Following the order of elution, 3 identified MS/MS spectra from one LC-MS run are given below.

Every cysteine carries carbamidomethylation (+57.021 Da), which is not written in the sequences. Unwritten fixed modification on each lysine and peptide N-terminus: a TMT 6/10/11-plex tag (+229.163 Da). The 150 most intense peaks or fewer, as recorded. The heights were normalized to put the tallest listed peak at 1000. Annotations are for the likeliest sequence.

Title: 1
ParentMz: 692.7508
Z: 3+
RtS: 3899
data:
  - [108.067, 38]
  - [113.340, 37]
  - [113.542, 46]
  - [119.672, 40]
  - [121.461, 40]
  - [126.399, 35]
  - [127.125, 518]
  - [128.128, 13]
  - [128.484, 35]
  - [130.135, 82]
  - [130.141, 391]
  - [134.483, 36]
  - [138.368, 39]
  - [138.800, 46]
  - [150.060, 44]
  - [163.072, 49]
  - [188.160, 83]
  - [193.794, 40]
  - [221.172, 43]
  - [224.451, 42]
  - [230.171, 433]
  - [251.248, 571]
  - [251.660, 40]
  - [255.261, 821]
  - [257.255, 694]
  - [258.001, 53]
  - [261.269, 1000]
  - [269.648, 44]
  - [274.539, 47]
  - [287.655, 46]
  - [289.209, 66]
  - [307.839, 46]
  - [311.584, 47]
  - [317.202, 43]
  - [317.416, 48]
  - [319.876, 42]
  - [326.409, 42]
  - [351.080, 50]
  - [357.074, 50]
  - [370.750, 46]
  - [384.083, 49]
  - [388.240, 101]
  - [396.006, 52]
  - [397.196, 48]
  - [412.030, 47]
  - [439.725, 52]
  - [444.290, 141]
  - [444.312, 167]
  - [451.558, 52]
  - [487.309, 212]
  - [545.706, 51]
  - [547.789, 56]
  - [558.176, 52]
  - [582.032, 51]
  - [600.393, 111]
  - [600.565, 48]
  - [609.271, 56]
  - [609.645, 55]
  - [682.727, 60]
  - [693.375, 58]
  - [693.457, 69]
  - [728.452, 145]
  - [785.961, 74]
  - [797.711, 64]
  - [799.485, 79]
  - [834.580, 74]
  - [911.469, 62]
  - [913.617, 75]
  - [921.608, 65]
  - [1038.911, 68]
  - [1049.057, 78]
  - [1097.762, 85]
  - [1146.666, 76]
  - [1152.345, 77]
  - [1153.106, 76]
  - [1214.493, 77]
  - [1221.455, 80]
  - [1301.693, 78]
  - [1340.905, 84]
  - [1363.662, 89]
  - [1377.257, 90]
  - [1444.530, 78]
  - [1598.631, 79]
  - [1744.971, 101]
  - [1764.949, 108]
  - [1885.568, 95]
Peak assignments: 834.580: y3; 921.608: y4; 317.202: b1; 388.240: b2; 487.309: b3; 600.393: b4; 728.452: b5; 799.485: b6; 289.209: a1; 230.171: whole tag; 127.125: reporter; 128.128: reporter; 130.135: reporter; 130.141: reporter
Assignment: SAVLQANQNSTKK
Match confidence: 90%
Next best: none

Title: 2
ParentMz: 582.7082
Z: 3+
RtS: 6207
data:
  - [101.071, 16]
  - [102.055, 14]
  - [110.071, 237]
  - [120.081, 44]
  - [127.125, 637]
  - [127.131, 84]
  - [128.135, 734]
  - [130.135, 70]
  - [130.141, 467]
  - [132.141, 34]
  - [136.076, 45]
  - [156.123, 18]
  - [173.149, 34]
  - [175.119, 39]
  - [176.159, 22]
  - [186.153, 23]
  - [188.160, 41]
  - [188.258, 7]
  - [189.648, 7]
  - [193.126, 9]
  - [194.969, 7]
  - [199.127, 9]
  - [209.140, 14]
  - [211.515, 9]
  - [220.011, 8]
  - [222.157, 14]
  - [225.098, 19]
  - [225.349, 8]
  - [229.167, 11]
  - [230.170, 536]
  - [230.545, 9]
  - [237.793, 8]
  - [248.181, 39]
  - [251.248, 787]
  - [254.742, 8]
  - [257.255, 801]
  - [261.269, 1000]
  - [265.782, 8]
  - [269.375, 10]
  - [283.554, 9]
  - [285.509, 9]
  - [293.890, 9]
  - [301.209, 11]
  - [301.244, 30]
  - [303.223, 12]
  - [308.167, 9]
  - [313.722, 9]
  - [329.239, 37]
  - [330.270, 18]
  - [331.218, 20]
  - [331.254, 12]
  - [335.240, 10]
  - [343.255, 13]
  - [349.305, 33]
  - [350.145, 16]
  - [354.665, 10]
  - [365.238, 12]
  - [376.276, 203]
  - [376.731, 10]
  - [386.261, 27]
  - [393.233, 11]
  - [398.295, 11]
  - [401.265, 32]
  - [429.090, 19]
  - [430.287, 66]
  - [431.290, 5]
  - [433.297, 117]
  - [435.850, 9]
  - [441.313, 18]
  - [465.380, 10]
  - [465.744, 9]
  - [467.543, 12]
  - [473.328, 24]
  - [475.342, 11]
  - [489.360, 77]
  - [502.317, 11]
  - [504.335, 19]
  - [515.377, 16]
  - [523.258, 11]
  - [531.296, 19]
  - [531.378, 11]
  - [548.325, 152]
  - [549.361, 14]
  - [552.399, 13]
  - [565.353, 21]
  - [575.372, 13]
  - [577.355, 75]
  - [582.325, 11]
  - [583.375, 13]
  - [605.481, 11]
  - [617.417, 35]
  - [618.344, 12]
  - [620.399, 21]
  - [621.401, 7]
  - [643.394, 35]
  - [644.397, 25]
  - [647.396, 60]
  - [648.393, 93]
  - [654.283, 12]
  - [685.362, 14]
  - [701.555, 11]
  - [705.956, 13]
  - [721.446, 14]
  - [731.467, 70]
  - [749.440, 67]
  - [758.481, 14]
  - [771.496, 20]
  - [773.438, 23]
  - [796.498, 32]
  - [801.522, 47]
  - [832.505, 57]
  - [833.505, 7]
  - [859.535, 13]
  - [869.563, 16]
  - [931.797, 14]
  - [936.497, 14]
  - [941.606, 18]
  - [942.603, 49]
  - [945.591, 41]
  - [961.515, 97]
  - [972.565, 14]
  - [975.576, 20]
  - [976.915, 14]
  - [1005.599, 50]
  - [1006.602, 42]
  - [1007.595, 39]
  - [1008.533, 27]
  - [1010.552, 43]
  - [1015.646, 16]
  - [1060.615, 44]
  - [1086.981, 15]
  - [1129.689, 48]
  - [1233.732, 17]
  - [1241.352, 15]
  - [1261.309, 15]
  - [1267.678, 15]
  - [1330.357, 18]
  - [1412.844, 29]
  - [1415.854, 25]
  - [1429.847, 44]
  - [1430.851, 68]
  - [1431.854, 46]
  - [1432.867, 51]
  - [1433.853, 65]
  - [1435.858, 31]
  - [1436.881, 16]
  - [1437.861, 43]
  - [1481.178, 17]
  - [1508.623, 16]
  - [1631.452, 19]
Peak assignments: 376.276: y1; 489.360: y2; 617.417: y3; 731.467: y4; 832.505: y5; 945.591: y6; 1060.615: y7; 329.239: b1; 801.522: b3; 401.265: b3 2+; 1015.646: b5; 1129.689: b6; 565.353: b6 2+; 335.240: b2-NH3 2+; 301.244: a1; 101.071: Imm-Q; 230.170: whole tag; 127.125: reporter; 127.131: reporter; 128.135: reporter; 130.135: reporter; 130.141: reporter; 833.505: y5 isotope
Assignment: VKDLTNQLK
Match confidence: 90%
Next best: none

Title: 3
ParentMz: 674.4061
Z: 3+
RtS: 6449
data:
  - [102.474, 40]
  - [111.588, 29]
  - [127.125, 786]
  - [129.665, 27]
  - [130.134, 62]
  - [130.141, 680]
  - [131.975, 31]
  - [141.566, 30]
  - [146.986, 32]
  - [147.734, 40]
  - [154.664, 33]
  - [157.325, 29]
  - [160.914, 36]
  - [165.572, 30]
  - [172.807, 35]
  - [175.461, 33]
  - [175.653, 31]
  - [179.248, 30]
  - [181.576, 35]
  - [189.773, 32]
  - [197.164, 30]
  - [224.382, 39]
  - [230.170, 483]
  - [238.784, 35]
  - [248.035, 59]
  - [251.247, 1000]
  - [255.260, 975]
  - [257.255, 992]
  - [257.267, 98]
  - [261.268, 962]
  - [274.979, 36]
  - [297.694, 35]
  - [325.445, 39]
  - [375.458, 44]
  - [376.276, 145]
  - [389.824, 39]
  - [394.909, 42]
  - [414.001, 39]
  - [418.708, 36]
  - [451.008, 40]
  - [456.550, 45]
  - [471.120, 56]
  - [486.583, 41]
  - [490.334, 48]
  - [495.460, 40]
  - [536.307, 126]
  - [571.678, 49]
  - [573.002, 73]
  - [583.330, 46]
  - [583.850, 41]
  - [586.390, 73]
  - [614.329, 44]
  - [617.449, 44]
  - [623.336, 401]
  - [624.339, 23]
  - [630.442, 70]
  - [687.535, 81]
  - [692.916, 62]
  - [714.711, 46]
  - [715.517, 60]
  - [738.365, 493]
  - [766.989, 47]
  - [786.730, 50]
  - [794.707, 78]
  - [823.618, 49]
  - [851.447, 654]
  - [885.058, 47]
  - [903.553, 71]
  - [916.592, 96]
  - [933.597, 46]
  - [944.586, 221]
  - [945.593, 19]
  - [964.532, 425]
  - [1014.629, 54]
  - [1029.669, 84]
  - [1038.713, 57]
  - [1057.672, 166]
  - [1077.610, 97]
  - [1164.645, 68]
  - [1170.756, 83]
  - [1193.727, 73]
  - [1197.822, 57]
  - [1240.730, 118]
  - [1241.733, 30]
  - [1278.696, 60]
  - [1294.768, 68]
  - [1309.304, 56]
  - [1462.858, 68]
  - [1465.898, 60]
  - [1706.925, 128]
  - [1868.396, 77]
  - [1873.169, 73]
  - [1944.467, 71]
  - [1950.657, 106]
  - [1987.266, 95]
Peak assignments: 376.276: y1; 536.307: y2; 623.336: y3; 738.365: y4; 851.447: y5; 964.532: y6; 1077.610: y7; 1164.645: y8; 1278.696: y9; 944.586: b5; 1057.672: b6; 1170.756: b7; 715.517: a3; 916.592: a5; 230.170: whole tag; 127.125: reporter; 130.134: reporter; 130.141: reporter; 624.339: y3 isotope; 945.593: b5 isotope
Assignment: GKVNSIILDSCK
Match confidence: 99%
Next best: none

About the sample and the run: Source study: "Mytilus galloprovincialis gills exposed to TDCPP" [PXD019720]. Species sampled: Mytilus galloprovincialis. Conditions of this sample: run type: fraction series; material: gills; mixed conditions: control, solvent control (acetone) and TDCPP 10 µg/L at 7 and 28 days; extract: high pH reversed-phase peptide fraction; fraction: fraction 7. Proteolytic enzyme: trypsin. What were the spectra measured on? LTQ Orbitrap Elite.